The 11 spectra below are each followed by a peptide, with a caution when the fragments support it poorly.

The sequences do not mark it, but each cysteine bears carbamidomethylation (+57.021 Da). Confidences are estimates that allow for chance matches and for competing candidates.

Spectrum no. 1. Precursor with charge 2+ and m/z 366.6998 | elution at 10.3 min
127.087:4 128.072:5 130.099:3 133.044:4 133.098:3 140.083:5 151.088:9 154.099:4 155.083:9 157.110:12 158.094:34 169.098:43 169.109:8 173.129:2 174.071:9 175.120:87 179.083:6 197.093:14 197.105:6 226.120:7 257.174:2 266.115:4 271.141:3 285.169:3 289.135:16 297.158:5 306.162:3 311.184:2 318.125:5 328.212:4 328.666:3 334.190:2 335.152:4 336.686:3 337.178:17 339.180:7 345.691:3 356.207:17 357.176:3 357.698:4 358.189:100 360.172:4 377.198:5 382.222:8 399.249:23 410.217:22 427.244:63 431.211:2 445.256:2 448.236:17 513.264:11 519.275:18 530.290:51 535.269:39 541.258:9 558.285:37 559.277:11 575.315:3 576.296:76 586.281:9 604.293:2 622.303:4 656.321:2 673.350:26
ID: RGAAAMR
Probability: 0.99
Share of listed intensity explained: 67%
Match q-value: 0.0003
Measured neutral mass: 731.385 Da
Peak identities: y1-H2O (157.110); y1-NH3 (158.094); y1 (175.120); b2-NH3 (197.105); a3 (257.174); GAAA internal (271.141); b3 (285.169); y2-NH3 (289.135); y2 (306.162); a4 (328.212); b4-NH3 (339.180); b4 (356.207); p-H2O++ (357.698); p-NH3++ (358.189); y3-NH3 (360.172); y3 (377.198); a5 (399.249); b5-NH3 (410.217); b5 (427.244); y4-NH3 (431.211); y4 (448.236); y5 (519.275); a6 (530.290); b6-NH3 (541.258); b6 (558.285); y6 (576.296)

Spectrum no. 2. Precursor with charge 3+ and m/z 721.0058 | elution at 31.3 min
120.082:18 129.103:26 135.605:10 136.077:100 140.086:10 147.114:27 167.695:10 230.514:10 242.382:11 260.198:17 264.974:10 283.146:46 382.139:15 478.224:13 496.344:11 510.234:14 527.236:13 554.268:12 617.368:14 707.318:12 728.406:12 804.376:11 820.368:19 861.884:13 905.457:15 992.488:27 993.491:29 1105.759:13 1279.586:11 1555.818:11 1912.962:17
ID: YFKDEHYSVSCQNGSVLK
Probability: 0.90
Share of listed intensity explained: 72%
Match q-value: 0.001
Measured neutral mass: 2159.996 Da
Peak identities: immonium F (120.082); y1-H2O (129.103); immonium Y (136.077); y1 (147.114); y2 (260.198); a2 (283.146); DEH internal (382.139); KDEH internal (510.234); b4 (554.268); y6 (617.368); y7-NH3 (728.406); y14++ (804.376); b6 (820.368); y15++ (861.884); y8 (905.457); y9 (992.488); y9 iso1 (993.491)

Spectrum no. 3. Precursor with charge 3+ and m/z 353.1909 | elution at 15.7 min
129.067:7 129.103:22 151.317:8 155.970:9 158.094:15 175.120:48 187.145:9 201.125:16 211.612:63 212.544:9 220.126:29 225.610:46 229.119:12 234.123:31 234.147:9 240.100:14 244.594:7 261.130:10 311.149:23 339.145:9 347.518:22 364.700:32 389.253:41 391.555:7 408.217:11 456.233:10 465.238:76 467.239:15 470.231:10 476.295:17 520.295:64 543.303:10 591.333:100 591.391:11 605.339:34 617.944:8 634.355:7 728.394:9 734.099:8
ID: KGGSHAMTLR
Probability: 0.99
Share of listed intensity explained: 61%
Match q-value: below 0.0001
Measured neutral mass: 1056.551 Da
Peak identities: y1-NH3 (158.094); y1 (175.120); b5-NH3++ (225.610); b5++ (234.123); b6-NH3++ (261.130); GGSH internal (339.145); p-NH3+++ (347.518); y6++ (364.700); y3 (389.253); y7++ (408.217); y9-H2O++ (456.233); y9++ (465.238); b5 (467.239); y4 (520.295); y5 (591.333); y6 (728.394)

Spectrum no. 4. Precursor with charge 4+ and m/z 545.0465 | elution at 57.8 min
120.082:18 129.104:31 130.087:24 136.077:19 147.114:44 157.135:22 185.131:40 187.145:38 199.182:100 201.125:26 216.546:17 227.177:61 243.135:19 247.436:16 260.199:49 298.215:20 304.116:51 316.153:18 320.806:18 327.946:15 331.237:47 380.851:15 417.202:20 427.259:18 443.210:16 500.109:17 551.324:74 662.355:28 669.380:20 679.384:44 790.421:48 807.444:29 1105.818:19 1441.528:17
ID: LLALEEATLSTDLQQGYALK
Probability: 0.90
Share of listed intensity explained: 79%
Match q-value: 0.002
Measured neutral mass: 2176.157 Da
Peak identities: y1-H2O (129.104); y1-NH3 (130.087); immonium Y (136.077); y1 (147.114); LA-CO internal (157.135); LA internal (185.131); a2 (199.182); LS internal (201.125); b2 (227.177); LE internal (243.135); y2 (260.199); b3 (298.215); STD internal (304.116); y3 (331.237); LSTD internal (417.202); LALE internal (427.259); y5 (551.324); y6-NH3 (662.355); b6 (669.380); y6 (679.384); y7-NH3 (790.421); y7 (807.444)

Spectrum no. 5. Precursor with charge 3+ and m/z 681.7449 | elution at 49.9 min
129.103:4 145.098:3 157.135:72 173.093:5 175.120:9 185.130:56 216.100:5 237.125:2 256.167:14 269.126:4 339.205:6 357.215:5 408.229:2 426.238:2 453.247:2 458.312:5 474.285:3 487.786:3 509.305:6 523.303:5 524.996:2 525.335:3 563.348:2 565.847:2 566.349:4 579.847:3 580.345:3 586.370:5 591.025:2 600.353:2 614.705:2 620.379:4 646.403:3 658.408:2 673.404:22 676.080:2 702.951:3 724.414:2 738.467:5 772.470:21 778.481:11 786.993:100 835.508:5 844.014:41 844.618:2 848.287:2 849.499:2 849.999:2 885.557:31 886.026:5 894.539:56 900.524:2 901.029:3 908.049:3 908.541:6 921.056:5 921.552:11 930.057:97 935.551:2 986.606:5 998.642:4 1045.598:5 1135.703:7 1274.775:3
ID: ALATNPALRHILVSQGLIR
Probability: 0.99
Share of listed intensity explained: 90%
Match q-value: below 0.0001
Measured neutral mass: 2042.213 Da
Peak identities: AT-CO internal (145.098); a2 (157.135); AT internal (173.093); y1 (175.120); b2 (185.130); TN internal (216.100); b3 (256.167); b4-H2O (339.205); b4 (357.215); b5-H2O (453.247); y4 (458.312); b10++ (523.303); b11++ (579.847); b11++ iso1 (580.345); y5 (586.370); y17+++ (620.379); y11++ (646.403); y6 (673.404); y12++ (702.951); y13++ (738.467); y7 (772.470); y14-NH3++ (778.481); y14++ (786.993); y15-NH3++ (835.508); y15++ (844.014); y8 (885.557); y16-NH3++ (886.026); y16++ (894.539); b9 (908.541); y17-H2O++ (921.056); y17-NH3++ (921.552); y17++ (930.057); y18++ (986.606); y9 (998.642); b10 (1045.598); y10 (1135.703); y11-NH3 (1274.775)

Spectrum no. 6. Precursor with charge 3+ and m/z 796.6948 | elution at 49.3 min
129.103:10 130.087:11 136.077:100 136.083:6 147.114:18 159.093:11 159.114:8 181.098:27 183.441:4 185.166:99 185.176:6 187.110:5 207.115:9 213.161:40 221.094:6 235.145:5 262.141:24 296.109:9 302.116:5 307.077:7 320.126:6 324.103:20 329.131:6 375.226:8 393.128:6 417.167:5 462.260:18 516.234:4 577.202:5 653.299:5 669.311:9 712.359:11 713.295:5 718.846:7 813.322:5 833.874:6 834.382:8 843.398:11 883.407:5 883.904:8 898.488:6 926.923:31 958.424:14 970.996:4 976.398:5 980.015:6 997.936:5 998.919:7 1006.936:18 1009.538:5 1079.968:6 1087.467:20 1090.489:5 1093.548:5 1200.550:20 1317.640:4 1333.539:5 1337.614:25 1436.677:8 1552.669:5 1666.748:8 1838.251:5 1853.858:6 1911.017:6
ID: IVYCSVDDVHLEDMSYSLDK
Probability: 0.99
Share of listed intensity explained: 75%
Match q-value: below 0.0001
Measured neutral mass: 2387.063 Da
Peak identities: y1-H2O (129.103); y1-NH3 (130.087); immonium Y (136.077); y1 (147.114); SV-CO internal (159.114); a2 (185.166); SV internal (187.110); b2 (213.161); y2 (262.141); YC-CO internal (296.109); YC internal (324.103); y3 (375.226); SVDD internal (417.167); y4 (462.260); y11++ (669.311); y6 (712.359); y12++ (718.846); y14++ (833.874); y14++ iso1 (834.382); y7 (843.398); y15++ (883.407); y15++ iso1 (883.904); y16++ (926.923); y8 (958.424); y17-H2O++ (997.936); y17++ (1006.936); y18-NH3++ (1079.968); y9 (1087.467); y10 (1200.550); y11 (1337.614); y12 (1436.677); y14 (1666.748)

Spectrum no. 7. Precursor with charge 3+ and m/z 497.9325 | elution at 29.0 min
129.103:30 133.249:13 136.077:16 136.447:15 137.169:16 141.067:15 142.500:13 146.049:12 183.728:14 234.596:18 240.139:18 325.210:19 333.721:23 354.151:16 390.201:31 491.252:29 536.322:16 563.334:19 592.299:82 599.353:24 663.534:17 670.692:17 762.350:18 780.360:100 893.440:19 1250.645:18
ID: QKALGTLGMTTNEK
Probability: 0.90
Share of listed intensity explained: 56%
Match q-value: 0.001
Measured neutral mass: 1490.776 Da
Peak identities: y1-H2O (129.103); b2-NH3 (240.139); y3 (390.201); y4 (491.252); y5 (592.299); b6 (599.353); y7-H2O (762.350); y7 (780.360); y8 (893.440)

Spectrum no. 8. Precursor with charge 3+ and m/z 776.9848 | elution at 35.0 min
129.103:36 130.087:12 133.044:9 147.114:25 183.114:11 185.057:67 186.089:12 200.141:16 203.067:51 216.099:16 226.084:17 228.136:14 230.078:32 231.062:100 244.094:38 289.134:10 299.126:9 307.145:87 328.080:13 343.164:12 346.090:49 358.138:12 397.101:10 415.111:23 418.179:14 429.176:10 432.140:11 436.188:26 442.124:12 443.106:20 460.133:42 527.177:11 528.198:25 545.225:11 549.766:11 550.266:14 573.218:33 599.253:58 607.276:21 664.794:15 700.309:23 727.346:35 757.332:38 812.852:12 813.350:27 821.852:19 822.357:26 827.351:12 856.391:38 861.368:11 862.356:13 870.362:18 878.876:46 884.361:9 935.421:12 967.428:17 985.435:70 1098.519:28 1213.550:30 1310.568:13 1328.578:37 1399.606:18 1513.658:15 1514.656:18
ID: DDDNLNENADDIEEKYECK
Probability: 0.99
Share of listed intensity explained: 86%
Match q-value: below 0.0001
Measured neutral mass: 2327.933 Da
Peak identities: y1-H2O (129.103); y1-NH3 (130.087); immonium C(cam) (133.044); y1 (147.114); NA internal (186.089); NL-CO internal (200.141); a2 (203.067); NE-CO internal (216.099); NE-H2O internal (226.084); NL internal (228.136); DN internal (230.078); b2 (231.062); NE internal (244.094); y2-H2O (289.134); y2 (307.145); b3-H2O (328.080); DNL internal (343.164); b3 (346.090); NEN internal (358.138); y3-H2O (418.179); NENA internal (429.176); a4 (432.140); y3 (436.188); b4-H2O (442.124); b4-NH3 (443.106); b4 (460.133); a5 (545.225); y8++ (549.766); y8++ iso1 (550.266); b5 (573.218); y4 (599.253); y9++ (607.276); y10++ (664.794); y11++ (700.309); y5 (727.346); y12++ (757.332); y13-H2O++ (812.852); y13++ (821.852); y13++ iso1 (822.357); y6 (856.391); y14-NH3++ (870.362); y14++ (878.876); y15++ (935.421); y7-H2O (967.428); y7 (985.435); y8 (1098.519); y9 (1213.550); y10-H2O (1310.568); y10 (1328.578); y11 (1399.606); y12 (1513.658); y12 iso1 (1514.656)

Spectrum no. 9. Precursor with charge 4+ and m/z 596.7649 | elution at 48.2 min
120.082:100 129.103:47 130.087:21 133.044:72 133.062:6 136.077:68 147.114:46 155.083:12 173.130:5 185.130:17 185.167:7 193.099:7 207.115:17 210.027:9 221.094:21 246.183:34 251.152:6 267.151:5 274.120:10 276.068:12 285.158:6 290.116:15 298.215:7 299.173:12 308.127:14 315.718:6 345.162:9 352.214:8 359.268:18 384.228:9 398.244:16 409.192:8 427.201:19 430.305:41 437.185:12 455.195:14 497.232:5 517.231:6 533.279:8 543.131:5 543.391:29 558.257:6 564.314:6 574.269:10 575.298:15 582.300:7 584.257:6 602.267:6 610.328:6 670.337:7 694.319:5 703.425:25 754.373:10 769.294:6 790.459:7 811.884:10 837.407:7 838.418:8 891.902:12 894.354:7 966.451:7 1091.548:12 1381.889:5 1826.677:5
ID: YGSFFCDCGAKEDGSCLALVK
Probability: 0.99
Share of listed intensity explained: 75%
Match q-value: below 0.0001
Measured neutral mass: 2383.030 Da
Peak identities: immonium F (120.082); y1-H2O (129.103); y1-NH3 (130.087); immonium C(cam) (133.044); immonium Y (136.077); y1 (147.114); LA internal (185.130); a2 (193.099); b2 (221.094); y2 (246.183); CD internal (276.068); b3-H2O (290.116); LAL internal (298.215); b3 (308.127); CLA internal (345.162); y6++ (352.214); y3 (359.268); a4 (427.201); y4 (430.305); b4-H2O (437.185); b4 (455.195); y5 (543.391); a5 (574.269); b5-H2O (584.257); b5 (602.267); y11++ (610.328); y6 (703.425); y14++ (754.373); b13++ (769.294); y7 (790.459); y15++ (811.884); y16++ (891.902); y10 (1091.548)

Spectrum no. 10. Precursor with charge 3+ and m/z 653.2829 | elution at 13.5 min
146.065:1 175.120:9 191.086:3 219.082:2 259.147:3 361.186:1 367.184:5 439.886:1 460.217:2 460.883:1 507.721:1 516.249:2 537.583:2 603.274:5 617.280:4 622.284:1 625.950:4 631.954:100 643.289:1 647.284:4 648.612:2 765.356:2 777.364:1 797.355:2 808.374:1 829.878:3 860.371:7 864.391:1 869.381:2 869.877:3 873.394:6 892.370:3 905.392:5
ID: MSETERQSM[+15.9949]ESERADR
Probability: 0.75
Also possible: M[+15.9949]SETERQSMESERADR - 0.15
The fragments leave the site open.
Measured neutral mass: 1956.827 Da
Peak identities under the best match: y1 (175.120); a2 (191.086); b2 (219.082); y4++ (259.147); y3 (361.186); y6++ (367.184); y13+++ (537.583); p-CH4SO+++ (631.954); p-H2O+++ (647.284); y13-NH3++ (797.355); b15++ (892.370); y15-NH3++ (905.392)

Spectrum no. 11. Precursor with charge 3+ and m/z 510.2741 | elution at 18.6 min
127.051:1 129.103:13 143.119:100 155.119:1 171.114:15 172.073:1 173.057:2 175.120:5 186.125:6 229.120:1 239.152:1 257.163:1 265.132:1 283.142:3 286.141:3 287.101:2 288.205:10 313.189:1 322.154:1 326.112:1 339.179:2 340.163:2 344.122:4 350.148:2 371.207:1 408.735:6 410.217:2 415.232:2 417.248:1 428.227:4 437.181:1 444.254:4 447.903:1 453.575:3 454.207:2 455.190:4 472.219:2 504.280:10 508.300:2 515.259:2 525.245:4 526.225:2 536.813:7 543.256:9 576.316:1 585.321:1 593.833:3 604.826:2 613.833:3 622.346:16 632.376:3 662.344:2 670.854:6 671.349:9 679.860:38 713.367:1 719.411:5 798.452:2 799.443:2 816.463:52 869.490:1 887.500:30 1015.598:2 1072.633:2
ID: GIDGNGKAPSKSELR
Probability: 0.99
Share of listed intensity explained: 84%
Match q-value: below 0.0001
Measured neutral mass: 1527.800 Da
Peak identities: a2 (143.119); b2 (171.114); GN internal (172.073); DG internal (173.057); y1 (175.120); GK internal (186.125); ID internal (229.120); GKA internal (257.163); b3 (286.141); DGN internal (287.101); y2 (288.205); PSK internal (313.189); DGNG internal (344.122); NGKA internal (371.207); y7++ (408.735); y12+++ (415.232); y3 (417.248); y8++ (444.254); y13+++ (453.575); y4 (504.280); y9++ (508.300); y10++ (536.813); y11-NH3++ (585.321); y11++ (593.833); y12-NH3++ (613.833); y12++ (622.346); y5 (632.376); y13-H2O++ (670.854); y13-NH3++ (671.349); y13++ (679.860); b8 (713.367); y6 (719.411); y7-H2O (798.452); y7-NH3 (799.443); y7 (816.463); y8-H2O (869.490); y8 (887.500); y9 (1015.598)

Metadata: The proteins had been digested by trypsin. Acquisition: HCD on Orbitrap Exploris 480.